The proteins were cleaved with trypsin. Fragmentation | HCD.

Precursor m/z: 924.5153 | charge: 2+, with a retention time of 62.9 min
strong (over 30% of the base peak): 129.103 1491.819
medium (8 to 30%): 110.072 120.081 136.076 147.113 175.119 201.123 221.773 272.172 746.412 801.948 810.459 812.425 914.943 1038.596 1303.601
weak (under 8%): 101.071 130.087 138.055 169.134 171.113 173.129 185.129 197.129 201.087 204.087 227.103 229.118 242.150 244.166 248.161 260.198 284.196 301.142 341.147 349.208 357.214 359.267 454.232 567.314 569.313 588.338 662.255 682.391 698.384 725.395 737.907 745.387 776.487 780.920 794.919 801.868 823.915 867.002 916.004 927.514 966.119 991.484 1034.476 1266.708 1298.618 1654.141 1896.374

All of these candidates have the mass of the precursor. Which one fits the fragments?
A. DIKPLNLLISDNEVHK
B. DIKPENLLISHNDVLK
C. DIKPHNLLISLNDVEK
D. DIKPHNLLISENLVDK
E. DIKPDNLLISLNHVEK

B, DIKPENLLISHNDVLK. The counts of b and y ions that match are 7 for A, 15 for B, 7 for C, 8 for D and 7 for E.

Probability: 99%
Fragment annotation: 129.103 y1-H2O+; 1491.819 y13+; 746.412 y13++; 812.425 y7+; 810.459 y14++; 110.072 immonium H; 201.123 a2+; 1038.596 y9+; 147.113 y1+; 801.948 y14-NH3++; 916.004 precursor-NH3++; 130.087 y1-NH3+; 229.118 b2+; 359.267 y3+; 260.198 y2+; 341.147 internal PEN; 745.387 b13++; 867.002 y15++; 588.338 y5+; 454.232 internal PENL; 725.395 y6+; 357.214 b3+; 794.919 b14++; 567.314 internal PENLL